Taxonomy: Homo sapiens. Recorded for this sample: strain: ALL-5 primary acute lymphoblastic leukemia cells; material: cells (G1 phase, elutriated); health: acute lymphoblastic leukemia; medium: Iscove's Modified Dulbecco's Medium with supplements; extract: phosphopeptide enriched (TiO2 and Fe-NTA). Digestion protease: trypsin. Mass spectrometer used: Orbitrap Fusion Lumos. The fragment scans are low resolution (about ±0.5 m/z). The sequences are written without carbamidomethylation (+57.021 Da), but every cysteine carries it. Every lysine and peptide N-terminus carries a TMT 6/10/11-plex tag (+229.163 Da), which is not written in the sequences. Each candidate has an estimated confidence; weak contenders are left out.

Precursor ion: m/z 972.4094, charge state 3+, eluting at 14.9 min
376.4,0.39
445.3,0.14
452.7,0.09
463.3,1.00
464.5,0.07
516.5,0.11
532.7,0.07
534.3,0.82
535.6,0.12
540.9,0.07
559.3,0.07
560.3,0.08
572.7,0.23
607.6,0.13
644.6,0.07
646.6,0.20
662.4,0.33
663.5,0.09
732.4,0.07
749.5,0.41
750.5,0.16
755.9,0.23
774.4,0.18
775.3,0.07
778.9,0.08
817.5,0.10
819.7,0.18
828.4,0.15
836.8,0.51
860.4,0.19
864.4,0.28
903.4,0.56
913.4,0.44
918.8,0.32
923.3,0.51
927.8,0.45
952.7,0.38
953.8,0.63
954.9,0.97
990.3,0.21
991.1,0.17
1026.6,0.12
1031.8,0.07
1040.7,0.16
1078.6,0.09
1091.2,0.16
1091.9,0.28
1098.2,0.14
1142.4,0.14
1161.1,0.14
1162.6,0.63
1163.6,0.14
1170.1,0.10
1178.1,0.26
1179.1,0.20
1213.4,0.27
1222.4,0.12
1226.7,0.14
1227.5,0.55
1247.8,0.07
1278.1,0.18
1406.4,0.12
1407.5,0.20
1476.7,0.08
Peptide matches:
1. SQNSQESTADES[Phospho]EDDM[Oxidation]SSQASK	95%
Chemical formula: C104[13C]8H182N29[15N]2O55PS
Precursor mass error: -0.0 ppm
Explained intensity: 48%
Bond coverage: 14 of 21
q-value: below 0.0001
Measured neutral mass: 2914.206 Da
Peak labels:
376.4 y1
445.3 b2
463.3 y2
464.5 y2 isotope
534.3 y3
559.3 b3
607.6 y9²⁺
644.6 y4-H2O
662.4 y4
663.5 y4 isotope
732.4 y5-NH3
749.5 y5
750.5 y5 isotope
774.4 b5
775.3 b5 isotope
819.7 y12²⁺
828.4 y13-H3PO4²⁺
836.8 y6
860.4 b14-H3PO4²⁺
903.4 b6
990.3 b7
1040.7 b16²⁺
1078.6 b18-H3PO4²⁺
1142.4 b19-H3PO4²⁺
1162.6 b9
1163.6 b9 isotope
1170.1 y19-H2O²⁺
1178.1 b20-H3PO4²⁺
1213.4 y9